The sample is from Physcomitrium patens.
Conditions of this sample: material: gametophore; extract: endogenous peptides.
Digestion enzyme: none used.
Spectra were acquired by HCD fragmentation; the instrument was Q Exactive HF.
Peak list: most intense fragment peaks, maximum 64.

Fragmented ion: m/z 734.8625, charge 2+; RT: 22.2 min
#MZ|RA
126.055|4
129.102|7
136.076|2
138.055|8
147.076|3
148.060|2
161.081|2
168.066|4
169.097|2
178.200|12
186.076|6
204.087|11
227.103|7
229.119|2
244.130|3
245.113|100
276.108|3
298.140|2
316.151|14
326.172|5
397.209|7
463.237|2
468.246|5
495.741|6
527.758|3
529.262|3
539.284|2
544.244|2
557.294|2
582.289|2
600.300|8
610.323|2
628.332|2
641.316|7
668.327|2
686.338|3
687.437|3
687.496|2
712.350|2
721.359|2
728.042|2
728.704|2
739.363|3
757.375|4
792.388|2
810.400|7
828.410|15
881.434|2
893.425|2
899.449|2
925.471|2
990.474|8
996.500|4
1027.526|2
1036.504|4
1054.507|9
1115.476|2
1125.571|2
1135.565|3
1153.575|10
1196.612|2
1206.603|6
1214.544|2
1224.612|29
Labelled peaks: y1 (148.060), AP internal (169.097), y2-H2O (227.103), b2 (229.119), y2 (245.113), y3-H2O (298.140), y3 (316.151), PEV internal (326.172), y4-H2O (397.209), b9++ (463.237), b4-H2O (468.246), b10++ (527.758), b5-H2O (539.284), b5 (557.294), y6 (641.316), b6-H2O (668.327), b6 (686.338), y7 (712.350), b7-H2O (739.363), b7 (757.375), b8-H2O (810.400), b8 (828.410), b9 (925.471), b10-H2O (1036.504), b10 (1054.507), b11-H2O (1135.565), b11 (1153.575), a12 (1196.612), b12-H2O (1206.603), b12 (1224.612)
Candidate: EVKEAEAAPEVAPE
ID confidence: almost certain, 99%
Mods: none | Calculated monoisotopic mass: 1467.7093 Da | Precursor error: +0.8 ppm | Explained intensity: 67% | Backbone bonds with an ion: 10 of 13 | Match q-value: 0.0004
Likely also present: PGEHGSGGVSSYVPPGTSSTESK, charge 3, m/z 735.34; its peaks: y9 (893.425), y10 (990.474), b12 (1115.476), b13 (1214.544)